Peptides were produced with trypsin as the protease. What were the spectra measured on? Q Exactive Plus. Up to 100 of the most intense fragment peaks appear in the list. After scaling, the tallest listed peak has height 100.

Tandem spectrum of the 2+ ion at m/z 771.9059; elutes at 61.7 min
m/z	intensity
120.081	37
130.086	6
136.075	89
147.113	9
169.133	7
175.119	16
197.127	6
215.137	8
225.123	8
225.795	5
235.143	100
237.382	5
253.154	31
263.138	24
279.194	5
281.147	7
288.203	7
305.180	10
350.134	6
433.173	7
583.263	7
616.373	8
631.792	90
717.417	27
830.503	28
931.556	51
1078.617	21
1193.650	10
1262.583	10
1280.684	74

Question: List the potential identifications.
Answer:
1. YVSDFTLTLQSIR	strong, 90%

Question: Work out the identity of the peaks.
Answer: 175.119 [y1], 288.203 [y2], 616.373 [y5], 717.417 [y6], 830.503 [y7], 931.556 [y8], 1078.617 [y9], 1193.650 [y10], 1280.684 [y11], 263.138 [b2], 235.143 [a2], 197.127 [internal TL-H2O], 215.137 [internal TL], 350.134 [internal SDF], 120.081 [F immonium], 136.075 [Y immonium]

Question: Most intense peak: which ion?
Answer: The m/z 235.143 peak is a2, meaning the first 2 residues (YV), charge 1+, minus CO.

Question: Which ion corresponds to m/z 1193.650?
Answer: Identity of m/z 1193.650: y10 - the last 10 residues (DFTLTLQSIR), charge 1+.